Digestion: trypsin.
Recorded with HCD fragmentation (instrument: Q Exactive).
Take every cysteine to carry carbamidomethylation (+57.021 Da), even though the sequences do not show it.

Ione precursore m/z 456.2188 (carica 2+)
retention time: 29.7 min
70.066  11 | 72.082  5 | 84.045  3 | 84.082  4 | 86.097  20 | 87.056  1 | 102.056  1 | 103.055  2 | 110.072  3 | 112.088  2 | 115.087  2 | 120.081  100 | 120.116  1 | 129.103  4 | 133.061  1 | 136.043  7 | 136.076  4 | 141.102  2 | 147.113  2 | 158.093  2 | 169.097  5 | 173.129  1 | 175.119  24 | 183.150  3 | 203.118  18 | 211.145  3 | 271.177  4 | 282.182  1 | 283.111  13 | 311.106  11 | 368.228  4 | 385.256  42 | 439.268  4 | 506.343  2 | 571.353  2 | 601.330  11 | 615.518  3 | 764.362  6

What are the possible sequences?
M(+15.99)YSEPLR (strong)

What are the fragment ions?
175.119  y1
385.256  y3
601.330  y5
311.106  b2
158.093  y1-NH3
271.177  y2-NH3
368.228  y3-NH3
283.111  a2
183.150  int(PL-CO)
211.145  int(PL)
70.066  imm. P
84.045  imm. E-H2O
86.097  imm. L/I
102.056  imm. E
112.088  imm. R-NH3
136.076  imm. Y

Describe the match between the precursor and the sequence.
The calculated m/z equals 456.2182; accordingly, the error equals +1.3 ppm.